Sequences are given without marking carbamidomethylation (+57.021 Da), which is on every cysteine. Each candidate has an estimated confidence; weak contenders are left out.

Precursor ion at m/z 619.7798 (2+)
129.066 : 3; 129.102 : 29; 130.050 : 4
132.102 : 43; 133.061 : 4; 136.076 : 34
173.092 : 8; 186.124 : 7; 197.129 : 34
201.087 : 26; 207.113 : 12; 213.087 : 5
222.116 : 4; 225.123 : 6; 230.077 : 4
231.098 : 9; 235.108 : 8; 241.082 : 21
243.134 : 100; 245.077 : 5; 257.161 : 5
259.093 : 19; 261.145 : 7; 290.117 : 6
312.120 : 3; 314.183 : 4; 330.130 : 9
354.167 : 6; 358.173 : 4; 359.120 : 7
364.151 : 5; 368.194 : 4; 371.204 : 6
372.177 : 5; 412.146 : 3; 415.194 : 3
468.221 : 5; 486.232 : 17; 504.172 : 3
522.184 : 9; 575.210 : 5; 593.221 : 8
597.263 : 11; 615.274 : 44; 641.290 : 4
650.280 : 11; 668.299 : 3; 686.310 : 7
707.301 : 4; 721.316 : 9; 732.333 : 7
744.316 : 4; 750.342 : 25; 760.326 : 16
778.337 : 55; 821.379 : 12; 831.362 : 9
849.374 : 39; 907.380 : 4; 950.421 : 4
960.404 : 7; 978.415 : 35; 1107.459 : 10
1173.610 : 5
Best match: AGKGGDEYAEEL, 99%
Bonds covered: 10 of 11
Species: Caenorhabditis elegans
Order not shown by the fragments: A1-G2
Ion assignments:
  132.10 y1+
  261.15 y2+
  129.07 b2+
  257.16 b3+
  314.18 b4+
  371.20 b5+
  486.23 b6+
  615.27 b7+
  778.34 b8+
  849.37 b9+
  978.42 b10+
  1107.46 b11+
  243.13 y2-H2O+
  372.18 y3-H2O+
  468.22 b6-H2O+
  235.11 b6-NH3++
  597.26 b7-H2O+
  760.33 b8-H2O+
  831.36 b9-H2O+
  960.40 b10-H2O+
  750.34 a8+
  821.38 a9+
  950.42 a10+
  173.09 AE-CO internal
  186.12 GK internal
  201.09 AE internal
  230.08 GGD internal
  231.10 EE-CO internal
  241.08 EE-H2O internal
  245.08 DE internal
  259.09 EE internal
  312.12 AEE-H2O internal
  330.13 AEE internal
  358.17 KGGD internal
  359.12 GGDE internal
  364.15 EYA internal
  136.08 imm. Y

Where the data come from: The analysed material came from Caenorhabditis elegans. Recorded for this sample: strain: syp-4::ha(ie29); gfp::cosa-1(meIs8); genotype: HA-tagged SYP-4, GFP-tagged COSA-1; material: meiotic nuclei from germline; time: young adult (48 hours after L1); medium: peptone-enriched nematode growth medium with E. coli OP50; treatment: bait: anti-HA antibody (SYP-4::HA); extract: anti-HA immunoprecipitation, in-gel digestion. The digest was prepared with chymotrypsin.